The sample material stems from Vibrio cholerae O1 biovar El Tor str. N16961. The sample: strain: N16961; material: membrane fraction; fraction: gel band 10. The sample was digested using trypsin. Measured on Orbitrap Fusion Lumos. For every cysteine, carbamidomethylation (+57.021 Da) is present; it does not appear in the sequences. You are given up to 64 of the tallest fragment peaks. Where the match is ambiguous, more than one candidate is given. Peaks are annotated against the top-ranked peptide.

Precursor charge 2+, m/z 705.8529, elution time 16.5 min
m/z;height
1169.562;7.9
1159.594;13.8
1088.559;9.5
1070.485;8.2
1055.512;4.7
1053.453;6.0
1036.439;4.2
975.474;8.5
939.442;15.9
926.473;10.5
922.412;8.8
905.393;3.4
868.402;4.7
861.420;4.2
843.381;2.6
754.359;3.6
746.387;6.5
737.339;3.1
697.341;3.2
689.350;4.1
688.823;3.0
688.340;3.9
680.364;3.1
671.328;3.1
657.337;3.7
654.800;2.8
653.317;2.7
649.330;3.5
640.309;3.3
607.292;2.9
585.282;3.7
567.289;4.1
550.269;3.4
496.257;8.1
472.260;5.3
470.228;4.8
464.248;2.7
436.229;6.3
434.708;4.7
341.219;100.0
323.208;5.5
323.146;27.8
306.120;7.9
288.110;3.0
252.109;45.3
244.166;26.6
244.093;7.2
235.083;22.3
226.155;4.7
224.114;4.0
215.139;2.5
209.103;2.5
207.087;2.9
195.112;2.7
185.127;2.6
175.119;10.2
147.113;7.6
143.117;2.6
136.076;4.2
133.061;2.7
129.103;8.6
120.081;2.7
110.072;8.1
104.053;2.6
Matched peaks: 104.053: imm(M), 110.072: imm(H), 120.081: imm(F), 129.103: y1-H2O+, 147.113: y1+, 185.127: internal AL, 195.112: internal PP, 209.103: internal HA, 224.114: a2+, 226.155: y2-H2O+, 235.083: b2-NH3+, 244.166: y2+, 252.109: b2+, 306.120: b3-NH3+, 323.146: b3+, 323.208: y3-H2O+, 341.219: y3+, 434.708: b8++, 436.229: b4+, 470.228: b9++, 472.260: y4+, 550.269: b5+, 607.292: b6+, 640.309: y6-NH3+, 657.337: y6+, 697.341: p-NH3++, 737.339: b7-NH3+, 754.359: b7+, 861.420: y8+, 868.402: b8+, 922.412: b9-NH3+, 939.442: b9+, 975.474: y9+, 1053.453: b10-NH3+, 1070.485: b10+, 1088.559: y10+, 1159.594: y11+
Top hit: NHALNGFNAMPPK (99%)
Modifications: none | Calculated monoisotopic mass: 1409.6874 Da | Share of listed intensity explained: 77% | Cleavages seen: 11 of 12 | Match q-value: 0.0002 | Protein match: Cytochrome c5 (VC_0168, Q9KVH8) | Residues: 101-113 | Neutral mass: 1409.691 Da | Stretches of unproven order: N1-H2